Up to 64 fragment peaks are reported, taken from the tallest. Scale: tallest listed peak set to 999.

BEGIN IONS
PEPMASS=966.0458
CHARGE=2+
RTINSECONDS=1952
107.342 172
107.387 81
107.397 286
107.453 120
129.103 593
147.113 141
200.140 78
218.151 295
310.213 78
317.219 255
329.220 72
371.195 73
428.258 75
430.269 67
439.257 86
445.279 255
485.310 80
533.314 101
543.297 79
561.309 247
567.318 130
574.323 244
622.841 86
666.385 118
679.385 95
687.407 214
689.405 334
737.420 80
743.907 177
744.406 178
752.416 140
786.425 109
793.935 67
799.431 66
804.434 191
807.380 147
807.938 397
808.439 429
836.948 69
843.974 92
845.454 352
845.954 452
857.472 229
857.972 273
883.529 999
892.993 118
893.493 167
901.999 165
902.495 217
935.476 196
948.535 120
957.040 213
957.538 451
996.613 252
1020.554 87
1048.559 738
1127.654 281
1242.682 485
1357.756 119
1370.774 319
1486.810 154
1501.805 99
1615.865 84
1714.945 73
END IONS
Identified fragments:
- 129.103: y_1-18
- 147.113: y_1
- 200.140: y_2-18
- 218.151: y_2
- 310.213: internal LPV
- 317.219: y_3
- 329.220: b_3
- 371.195: internal LEQ
- 430.269: b_4
- 439.257: internal PVLE
- 445.279: y_4
- 533.314: a_5
- 543.297: b_5-18
- 561.309: b_5
- 567.318: internal PVLEQ
- 574.323: y_5
- 622.841: b_11^2+
- 666.385: internal PVLEQV
- 679.385: b_12^2+
- 687.407: y_6
- 689.405: b_6
- 743.907: b_13^2+
- 744.406: b_13^2+ isotope
- 786.425: b_7-18
- 799.431: b_14-17^2+
- 804.434: b_7
- 807.938: b_14^2+
- 808.439: b_14^2+ isotope
- 836.948: y_15-17^2+
- 845.454: y_15^2+
- 845.954: y_15^2+ isotope
- 857.472: b_15^2+
- 857.972: b_15^2+ isotope
- 883.529: y_8
- 892.993: b_16^2+
- 893.493: b_16^2+ isotope
- 901.999: y_16^2+
- 902.495: y_16^2+ isotope
- 935.476: b_8
- 957.040: precursor-18^2+
- 957.538: precursor-17^2+
- 996.613: y_9
- 1048.559: b_9
- 1127.654: y_10
- 1242.682: y_11
- 1357.756: b_12
- 1370.774: y_12
- 1486.810: b_13
Top candidate: KISTMKDMLPVLEQVAK
Reliability: 0.99
Calculated monoisotopic mass: 1930.0631 Da
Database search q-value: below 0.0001
Protein: Chaperonin GroEL (groEL, Q72AL6)
Position in protein: 226-242
Species: Nitratidesulfovibrio vulgaris

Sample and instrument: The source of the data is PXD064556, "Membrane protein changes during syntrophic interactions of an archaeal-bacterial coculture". Organisms in this study: Nitratidesulfovibrio vulgaris str. Hildenborough and Methanococcus maripaludis S2. Conditions of this sample: material: whole cells; medium: CCMA medium, anaerobic, 37 °C; time: stationary phase. Proteolysis was carried out with trypsin. The measurements used Orbitrap Exploris 480 as the mass spectrometer and HCD for fragmentation.